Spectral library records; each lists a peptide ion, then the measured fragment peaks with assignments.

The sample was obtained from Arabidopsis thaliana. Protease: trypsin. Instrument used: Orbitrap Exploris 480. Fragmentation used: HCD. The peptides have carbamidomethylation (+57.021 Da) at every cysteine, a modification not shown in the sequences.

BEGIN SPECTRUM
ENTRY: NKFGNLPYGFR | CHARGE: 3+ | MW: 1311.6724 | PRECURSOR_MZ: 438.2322
"mass","I","label"
"120.0794","40","imm. F"
"125.5987","19",""
"129.1004","45",""
"136.0741","27","imm. Y"
"173.1264","25",""
"175.1173","31","y1"
"180.8263","26",""
"233.1252","31",""
"253.1629","30",""
"256.9992","42",""
"270.1898","36",""
"320.1628","37","y5(2+)"
"364.1260","23",""
"379.2048","38","y3"
"496.2784","31",""
"527.2173","28",""
"542.2649","100","y4"
"561.2682","30","b5"
"562.2423","29",""
"639.3158","94","y5"
"652.2637","26",""
END SPECTRUM
Chance of being right: 99%